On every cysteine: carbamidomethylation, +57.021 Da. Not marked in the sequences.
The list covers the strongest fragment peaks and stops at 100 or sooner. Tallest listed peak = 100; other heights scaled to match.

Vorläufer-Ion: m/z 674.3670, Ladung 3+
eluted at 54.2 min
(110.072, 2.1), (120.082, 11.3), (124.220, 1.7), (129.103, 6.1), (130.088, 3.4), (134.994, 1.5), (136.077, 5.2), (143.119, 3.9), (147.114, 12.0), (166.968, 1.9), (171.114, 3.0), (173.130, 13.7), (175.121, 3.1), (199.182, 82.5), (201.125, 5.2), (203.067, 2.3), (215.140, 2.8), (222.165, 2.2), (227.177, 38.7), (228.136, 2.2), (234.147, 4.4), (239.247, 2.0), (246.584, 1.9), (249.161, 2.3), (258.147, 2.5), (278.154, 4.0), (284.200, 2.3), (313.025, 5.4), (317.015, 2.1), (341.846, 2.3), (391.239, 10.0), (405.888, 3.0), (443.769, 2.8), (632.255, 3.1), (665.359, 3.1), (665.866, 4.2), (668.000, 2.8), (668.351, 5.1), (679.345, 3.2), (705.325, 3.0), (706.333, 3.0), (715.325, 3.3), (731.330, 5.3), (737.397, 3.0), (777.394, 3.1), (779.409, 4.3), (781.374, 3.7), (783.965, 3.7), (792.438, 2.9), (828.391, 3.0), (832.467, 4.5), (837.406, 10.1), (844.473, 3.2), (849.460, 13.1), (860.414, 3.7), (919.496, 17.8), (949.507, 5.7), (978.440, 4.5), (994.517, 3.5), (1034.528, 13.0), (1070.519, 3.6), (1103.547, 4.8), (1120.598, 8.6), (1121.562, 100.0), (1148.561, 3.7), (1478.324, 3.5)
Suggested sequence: EQLFRLLSDSDLNVLMK
Match confidence: 90%
Other candidates: none found
Elemental formula: C89H149N23O28S
Calculated mass: 2020.0663 Da
Error: +6.4 ppm
Cleavages seen: 7 of 16
Organism: Homo sapiens
Assignments: 147.114: y1, 278.154: y2, 391.239: y3, 832.467: y7, 919.496: y8, 1034.528: y9, 1121.562: y10, 129.103: y1-H2O, 130.088: y1-NH3, 1103.547: y10-H2O, 665.359: y12-H2O++, 120.082: imm F, 665.866: y12-H2O++ iso1

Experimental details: Sample source (organism): Homo sapiens. Which fragmentation method? HCD.